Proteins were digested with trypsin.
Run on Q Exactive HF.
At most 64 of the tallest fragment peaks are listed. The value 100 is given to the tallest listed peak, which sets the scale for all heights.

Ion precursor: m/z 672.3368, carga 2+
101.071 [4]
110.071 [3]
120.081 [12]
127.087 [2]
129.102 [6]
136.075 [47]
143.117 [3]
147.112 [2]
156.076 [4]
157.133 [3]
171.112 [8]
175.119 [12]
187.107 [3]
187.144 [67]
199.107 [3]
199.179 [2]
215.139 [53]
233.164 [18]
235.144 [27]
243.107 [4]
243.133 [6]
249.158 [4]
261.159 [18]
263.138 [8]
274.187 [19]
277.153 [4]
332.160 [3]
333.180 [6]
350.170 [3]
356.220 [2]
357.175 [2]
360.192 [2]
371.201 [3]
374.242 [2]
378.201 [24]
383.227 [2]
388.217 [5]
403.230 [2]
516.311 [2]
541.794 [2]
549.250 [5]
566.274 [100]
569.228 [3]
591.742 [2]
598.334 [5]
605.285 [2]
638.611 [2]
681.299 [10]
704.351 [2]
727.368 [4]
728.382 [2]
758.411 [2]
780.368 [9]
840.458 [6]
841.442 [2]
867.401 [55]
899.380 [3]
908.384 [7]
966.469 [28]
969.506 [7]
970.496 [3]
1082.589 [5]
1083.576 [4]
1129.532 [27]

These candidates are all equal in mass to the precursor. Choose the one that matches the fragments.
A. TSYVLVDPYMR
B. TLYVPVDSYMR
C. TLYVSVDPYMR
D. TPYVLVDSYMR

Option C. A count of matched b and y ions gives 4 for A, 6 for B, 9 for C and 2 for D.

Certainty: 0.99
Assignments: 566.274 [y4], 187.144 [a2], 867.401 [y7], 215.139 [b2], 136.075 [immonium Y], 966.469 [y8], 1129.532 [y9], 235.144 [int(YV-CO)], 378.201 [b3], 175.119 [y1], 681.299 [y5], 780.368 [y6], 263.138 [int(YV)], 549.250 [y4-NH3], 249.158 [int(LY-CO)], 277.153 [int(LY)], 187.107 [int(VS)], 332.160 [int(YVS-H2O)], 350.170 [int(YVS)], 360.192 [b3-H2O]